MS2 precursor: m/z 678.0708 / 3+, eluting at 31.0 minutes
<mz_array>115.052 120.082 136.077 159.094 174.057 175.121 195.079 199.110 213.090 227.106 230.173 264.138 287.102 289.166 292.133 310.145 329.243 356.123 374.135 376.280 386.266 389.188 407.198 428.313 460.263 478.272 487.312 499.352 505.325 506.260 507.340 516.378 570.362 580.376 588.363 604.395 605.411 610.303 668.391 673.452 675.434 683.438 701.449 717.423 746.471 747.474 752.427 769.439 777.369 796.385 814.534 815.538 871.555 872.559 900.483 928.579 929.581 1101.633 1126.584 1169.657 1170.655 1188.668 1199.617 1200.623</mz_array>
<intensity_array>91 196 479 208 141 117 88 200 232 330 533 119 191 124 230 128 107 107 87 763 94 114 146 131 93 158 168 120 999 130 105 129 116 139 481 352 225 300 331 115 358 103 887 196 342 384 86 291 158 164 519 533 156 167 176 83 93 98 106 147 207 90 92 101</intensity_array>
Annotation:
y1 +K[TMT6plex]	376.28
y2 +E	505.33
y3 +V	604.40
y4 +A	675.43
y5 +A	746.47
b2 +[TMT6plex]-GV	386.27
b3 +T	487.31
b4 +T	588.36
b5 +I	701.45
b6 +I	814.53
b7 +G	871.56
b8 +G	928.58
b5-H2O	683.44
b11-H2O	1169.66
a5	673.45
int. GGGD	287.10
whole tag	230.17
b6 13C	815.54
b7 13C	872.56
b8 13C	929.58
b11-H2O 13C	1170.66
Rank 1: [TMT6plex]-GVTTIIGGGDSVAAVEK[TMT6plex]
Confidence: 0.99
Modifications: a TMT 6/10/11-plex tag on the N-terminus and a TMT 6/10/11-plex tag on K17; Formula: C83[13C]8H156N20[15N]2O29; Theoretical neutral mass: 2031.1618 Da; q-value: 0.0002; Precursor neutral mass: 2031.191 Da

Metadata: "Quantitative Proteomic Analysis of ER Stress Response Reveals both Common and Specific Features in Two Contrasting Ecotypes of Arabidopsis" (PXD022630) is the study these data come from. Origin (species): Arabidopsis thaliana. The digestion used trypsin. Fragmentation was carried out by HCD, with Q Exactive as the instrument.